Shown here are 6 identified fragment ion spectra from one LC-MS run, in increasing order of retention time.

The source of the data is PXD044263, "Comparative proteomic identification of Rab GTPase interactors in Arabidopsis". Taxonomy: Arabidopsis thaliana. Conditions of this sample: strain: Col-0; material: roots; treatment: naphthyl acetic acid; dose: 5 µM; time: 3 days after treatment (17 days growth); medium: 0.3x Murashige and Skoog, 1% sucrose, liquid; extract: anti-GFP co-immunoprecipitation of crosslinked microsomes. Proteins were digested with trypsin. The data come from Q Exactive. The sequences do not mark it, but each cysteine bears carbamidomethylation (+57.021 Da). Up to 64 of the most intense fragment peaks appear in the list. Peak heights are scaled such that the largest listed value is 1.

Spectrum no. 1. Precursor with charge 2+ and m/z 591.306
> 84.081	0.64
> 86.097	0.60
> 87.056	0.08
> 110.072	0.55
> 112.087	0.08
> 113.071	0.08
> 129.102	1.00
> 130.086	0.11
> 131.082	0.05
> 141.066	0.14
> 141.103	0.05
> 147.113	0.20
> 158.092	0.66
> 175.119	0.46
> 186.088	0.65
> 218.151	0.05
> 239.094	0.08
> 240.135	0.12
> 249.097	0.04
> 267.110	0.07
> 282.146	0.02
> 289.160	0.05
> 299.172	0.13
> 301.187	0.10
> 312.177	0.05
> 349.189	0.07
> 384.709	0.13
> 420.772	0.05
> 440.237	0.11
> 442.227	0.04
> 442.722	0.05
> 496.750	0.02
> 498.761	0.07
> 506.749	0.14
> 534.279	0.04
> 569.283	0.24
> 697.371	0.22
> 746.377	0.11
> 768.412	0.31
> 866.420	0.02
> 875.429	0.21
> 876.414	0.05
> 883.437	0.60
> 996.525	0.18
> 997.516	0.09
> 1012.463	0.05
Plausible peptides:
1) NALDAKEQHR [0.99]
Assignments:
mz,ion
84.081,immonium K-NH3
86.097,immonium L/I
87.056,a1
110.072,immonium H
112.087,immonium R-NH3
158.092,a2
175.119,y1
186.088,b2
282.146,b3-NH3
299.172,b3
312.177,y2
349.189,y5++
384.709,y6++
440.237,y3
442.227,y7++
498.761,y8++
534.279,y9++
569.283,y4
697.371,y5
768.412,y6
866.420,y7-NH3
883.437,y7
996.525,y8

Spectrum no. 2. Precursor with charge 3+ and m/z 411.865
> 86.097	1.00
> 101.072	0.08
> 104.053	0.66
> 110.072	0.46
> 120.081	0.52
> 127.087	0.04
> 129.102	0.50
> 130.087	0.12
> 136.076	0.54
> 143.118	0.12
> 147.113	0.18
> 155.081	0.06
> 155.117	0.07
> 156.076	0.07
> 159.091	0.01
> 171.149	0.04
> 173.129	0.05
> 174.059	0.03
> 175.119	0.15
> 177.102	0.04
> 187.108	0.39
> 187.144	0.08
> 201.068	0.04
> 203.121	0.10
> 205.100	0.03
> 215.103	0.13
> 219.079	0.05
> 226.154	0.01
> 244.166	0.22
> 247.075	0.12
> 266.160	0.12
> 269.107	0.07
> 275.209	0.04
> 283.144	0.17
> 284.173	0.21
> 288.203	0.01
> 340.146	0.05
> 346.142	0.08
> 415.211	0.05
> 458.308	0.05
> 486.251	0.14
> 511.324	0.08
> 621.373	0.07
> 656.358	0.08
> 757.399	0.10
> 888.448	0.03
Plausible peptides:
1) MDVMTGLAMHK [0.99]
Assignments:
mz,ion
86.097,immonium L/I
104.053,immonium M
110.072,immonium H
129.102,y1-H2O
130.087,y1-NH3
147.113,y1
187.108,int DV-CO
215.103,int DV
219.079,a2
247.075,b2
266.160,y2-H2O
269.107,int MH
284.173,y2
340.146,int AMH
346.142,b3
415.211,y3
486.251,y4
656.358,y6
757.399,y7
888.448,y8

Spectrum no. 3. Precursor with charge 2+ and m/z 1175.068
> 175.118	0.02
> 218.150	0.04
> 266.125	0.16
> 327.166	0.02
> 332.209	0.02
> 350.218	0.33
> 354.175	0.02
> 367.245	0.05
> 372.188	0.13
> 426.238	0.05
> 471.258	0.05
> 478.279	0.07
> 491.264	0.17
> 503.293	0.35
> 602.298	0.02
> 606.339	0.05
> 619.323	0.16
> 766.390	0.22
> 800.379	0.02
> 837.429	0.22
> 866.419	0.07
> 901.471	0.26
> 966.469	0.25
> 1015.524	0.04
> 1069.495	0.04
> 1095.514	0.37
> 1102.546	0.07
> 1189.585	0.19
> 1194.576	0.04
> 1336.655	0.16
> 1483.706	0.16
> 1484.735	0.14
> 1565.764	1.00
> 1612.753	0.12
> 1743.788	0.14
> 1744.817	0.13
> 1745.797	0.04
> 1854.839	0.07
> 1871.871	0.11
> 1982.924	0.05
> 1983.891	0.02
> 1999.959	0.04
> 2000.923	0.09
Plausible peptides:
1) VLHQQMEFFSSNPSVDTLNR [0.99]
Assignments:
mz,ion
175.118,y1
332.209,b3-H2O
350.218,b3
478.279,b4
503.293,y4
606.339,b5
866.419,b7
901.471,y8
1015.524,y9
1102.546,y10
1189.585,y11
1336.655,y12
1483.706,y13
1612.753,y14
1743.788,y15
1854.839,y16-NH3
1871.871,y16
1982.924,y17-NH3

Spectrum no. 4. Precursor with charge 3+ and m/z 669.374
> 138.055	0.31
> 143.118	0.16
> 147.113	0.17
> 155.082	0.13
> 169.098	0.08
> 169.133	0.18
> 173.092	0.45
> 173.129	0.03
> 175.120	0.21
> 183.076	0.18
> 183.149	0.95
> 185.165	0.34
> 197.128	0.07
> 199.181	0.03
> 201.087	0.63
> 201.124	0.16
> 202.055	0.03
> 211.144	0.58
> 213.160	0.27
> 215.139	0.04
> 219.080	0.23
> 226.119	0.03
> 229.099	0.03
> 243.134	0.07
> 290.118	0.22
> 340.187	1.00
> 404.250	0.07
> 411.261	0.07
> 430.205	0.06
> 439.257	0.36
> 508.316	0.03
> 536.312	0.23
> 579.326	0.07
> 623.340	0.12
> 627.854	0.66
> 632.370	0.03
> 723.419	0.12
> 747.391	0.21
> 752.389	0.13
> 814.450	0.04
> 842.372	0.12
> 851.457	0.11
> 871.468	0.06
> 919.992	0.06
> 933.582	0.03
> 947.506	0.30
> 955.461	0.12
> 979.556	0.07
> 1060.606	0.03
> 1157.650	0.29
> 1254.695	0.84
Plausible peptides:
1) EALPIEVPPLSLDEVKEK [0.99]
Assignments:
mz,ion
147.113,y1
173.092,a2
183.076,b2-H2O
201.087,b2
340.187,int PIE
404.250,y3
411.261,int PLSL
439.257,int PIEV
508.316,int PPLSL
536.312,int PIEVP
579.326,y10++
623.340,int PPLSLD
627.854,y11++
632.370,y5
747.391,y6
947.506,y8
1060.606,y9
1157.650,y10
1254.695,y11

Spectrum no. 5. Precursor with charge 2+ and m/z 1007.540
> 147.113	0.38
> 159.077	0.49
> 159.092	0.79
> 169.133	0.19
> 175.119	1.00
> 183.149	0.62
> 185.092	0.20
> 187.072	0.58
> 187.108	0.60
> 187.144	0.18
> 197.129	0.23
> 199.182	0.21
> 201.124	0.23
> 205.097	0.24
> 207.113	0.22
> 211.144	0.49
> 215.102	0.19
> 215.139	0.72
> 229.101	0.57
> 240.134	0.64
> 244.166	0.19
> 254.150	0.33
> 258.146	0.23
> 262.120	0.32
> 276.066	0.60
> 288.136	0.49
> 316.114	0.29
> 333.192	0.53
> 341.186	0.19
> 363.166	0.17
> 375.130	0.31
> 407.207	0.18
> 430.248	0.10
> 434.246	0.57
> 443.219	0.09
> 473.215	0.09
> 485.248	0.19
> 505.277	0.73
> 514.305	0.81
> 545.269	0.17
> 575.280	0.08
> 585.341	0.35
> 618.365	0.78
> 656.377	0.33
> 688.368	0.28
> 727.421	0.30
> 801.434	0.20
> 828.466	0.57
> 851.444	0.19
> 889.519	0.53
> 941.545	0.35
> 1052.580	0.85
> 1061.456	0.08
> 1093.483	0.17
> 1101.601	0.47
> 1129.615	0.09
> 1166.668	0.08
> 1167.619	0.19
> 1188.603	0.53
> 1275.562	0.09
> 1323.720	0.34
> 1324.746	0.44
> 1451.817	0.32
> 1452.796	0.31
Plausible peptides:
1) GSITGFGAGTIYGTILATWK [0.99]
Assignments:
mz,ion
147.113,y1
159.092,immonium W
240.134,b3-H2O
258.146,b3
262.120,int GFG
333.192,y2
341.186,b4-H2O
363.166,int TGFG
434.246,y3
505.277,y4
545.269,b6-H2O
618.365,y5
889.519,y8
1052.580,y9
1323.720,y12
1451.817,y14

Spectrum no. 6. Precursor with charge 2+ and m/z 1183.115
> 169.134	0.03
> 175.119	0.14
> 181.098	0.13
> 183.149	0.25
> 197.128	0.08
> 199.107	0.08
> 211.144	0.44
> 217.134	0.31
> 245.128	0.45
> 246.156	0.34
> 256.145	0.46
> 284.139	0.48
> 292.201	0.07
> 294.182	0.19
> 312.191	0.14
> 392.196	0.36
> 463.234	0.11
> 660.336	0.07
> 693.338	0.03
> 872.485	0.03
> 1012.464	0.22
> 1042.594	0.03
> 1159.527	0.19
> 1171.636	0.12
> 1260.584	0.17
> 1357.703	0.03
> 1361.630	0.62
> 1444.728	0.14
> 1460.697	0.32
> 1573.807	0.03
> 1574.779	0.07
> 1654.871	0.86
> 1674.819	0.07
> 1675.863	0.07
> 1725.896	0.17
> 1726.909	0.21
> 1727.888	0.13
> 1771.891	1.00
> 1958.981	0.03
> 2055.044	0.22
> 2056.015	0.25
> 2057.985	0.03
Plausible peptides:
1) FTPFFAPLSADEAVLVLGEDAR [0.90]
Assignments:
mz,ion
175.119,y1
246.156,y2
392.196,int PFF
463.234,int PFFA
660.336,y6
693.338,b6-H2O
872.485,y8
1042.594,y10
1171.636,y11
1357.703,y13
1444.728,y14
1654.871,y16
1725.896,y17
1726.909,y17 isotope